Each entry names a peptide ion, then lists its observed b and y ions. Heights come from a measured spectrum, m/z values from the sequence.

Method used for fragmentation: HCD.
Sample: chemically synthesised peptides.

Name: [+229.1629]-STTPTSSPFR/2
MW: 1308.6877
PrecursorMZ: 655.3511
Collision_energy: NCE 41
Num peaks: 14
175.119 739 y1
317.202 420 b1
418.250 410 b2
419.240 370 y3
506.272 160 y4
519.298 999 b3
593.304 130 y5
694.352 110 y6
717.398 270 b5
791.405 629 y7
804.430 310 b6
891.462 340 b7
892.452 200 y8
993.500 260 y9

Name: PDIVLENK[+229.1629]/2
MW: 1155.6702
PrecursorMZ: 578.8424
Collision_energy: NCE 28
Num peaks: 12
213.087 999 b2
326.171 839 b3
376.276 310 y1
425.239 190 b4
490.319 490 y2
538.324 50 b5
619.361 579 y3
667.366 30 b6
732.445 789 y4
831.514 320 y5
944.598 90 y6
1059.625 50 y7

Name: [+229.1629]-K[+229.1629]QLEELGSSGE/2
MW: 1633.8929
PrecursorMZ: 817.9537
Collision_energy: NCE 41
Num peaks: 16
148.060 160 y1
205.082 170 y2
292.114 60 y3
543.832 999 b5++
587.428 160 b1
600.374 230 b6++
628.884 310 b7++
672.400 120 b8++
715.487 120 b2
715.916 20 b9++
744.427 10 b10++
828.571 60 b3
957.613 100 b4
1086.656 110 b5
1199.740 10 b6
1256.761 20 b7

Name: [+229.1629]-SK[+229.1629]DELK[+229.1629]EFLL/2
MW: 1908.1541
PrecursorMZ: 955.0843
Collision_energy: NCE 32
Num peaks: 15
317.202 30 b1
674.460 40 b2
694.939 300 b6++
759.461 599 b7++
789.487 340 b3
796.987 50 y9++
832.995 829 b8++
878.555 120 y5
889.537 999 b9++
918.530 110 b4
991.639 80 y6
1031.614 50 b5
1120.682 200 y7
1235.708 40 y8
1592.966 20 y9

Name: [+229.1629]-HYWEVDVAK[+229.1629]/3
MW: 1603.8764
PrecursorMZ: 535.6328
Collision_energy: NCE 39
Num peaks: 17
184.118 20 b1++
265.650 40 b2++
358.690 380 b3++
367.229 639 b1
376.276 500 y1
423.211 539 b4++
447.313 999 y2
472.745 40 b5++
530.292 589 b2
546.381 330 y3
661.408 360 y4
716.372 200 b3
760.477 90 y5
845.414 180 b4
889.519 20 y6
944.483 10 b5
1059.510 60 b6

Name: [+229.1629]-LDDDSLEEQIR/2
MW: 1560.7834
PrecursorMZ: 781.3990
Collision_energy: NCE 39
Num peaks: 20
175.119 999 y1
288.203 170 y2
343.254 310 b1
416.262 480 y3
458.281 539 b2
545.304 529 y4
573.308 529 b3
674.347 90 y5
688.335 719 b4
775.367 639 b5
787.431 100 y6
874.463 899 y7
888.451 380 b6
989.490 539 y8
1017.494 360 b7
1104.517 260 y9
1146.536 190 b8
1219.544 140 y10
1274.595 80 b9
1387.679 80 b10

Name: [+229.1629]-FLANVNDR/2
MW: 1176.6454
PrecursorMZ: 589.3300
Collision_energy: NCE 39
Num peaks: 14
175.119 999 y1
290.146 70 y2
377.239 450 b1
404.189 60 y3
490.323 370 b2
503.257 70 y4
561.360 350 b3
617.300 70 y5
675.403 659 b4
688.337 230 y6
774.471 160 b5
801.421 320 y7
888.514 70 b6
1003.541 240 b7

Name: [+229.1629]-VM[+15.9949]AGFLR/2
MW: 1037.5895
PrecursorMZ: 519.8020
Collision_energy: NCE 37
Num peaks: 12
175.119 999 y1
288.203 50 y2
329.239 340 b1
435.271 20 y3
476.274 110 b2
492.293 80 y4
547.311 240 b3
563.330 150 y5
604.333 340 b4
710.365 50 y6
751.401 230 b5
864.485 60 b6

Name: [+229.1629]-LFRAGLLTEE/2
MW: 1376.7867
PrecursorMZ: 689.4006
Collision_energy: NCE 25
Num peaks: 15
148.060 30 y1
277.103 50 y2
343.254 130 b1
378.151 130 y3
444.287 60 b6++
490.323 30 b2
500.829 90 b7++
551.353 190 b8++
615.874 999 b9++
646.424 30 b3
717.461 40 b4
887.566 40 b6
1000.651 60 b7
1035.547 50 y9
1101.698 40 b8

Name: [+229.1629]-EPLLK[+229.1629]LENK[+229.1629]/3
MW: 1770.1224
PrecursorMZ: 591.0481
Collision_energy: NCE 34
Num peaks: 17
359.213 999 b1
376.276 120 y1
456.266 30 b2
490.319 200 y2
520.349 230 b5++
545.355 150 y5++
569.350 70 b3
576.891 150 b6++
601.897 130 y6++
619.361 150 y3
641.413 180 b7++
658.439 30 y7++
682.434 50 b4
698.434 60 b8++
706.966 959 y8++
732.445 110 y4
1089.703 10 y5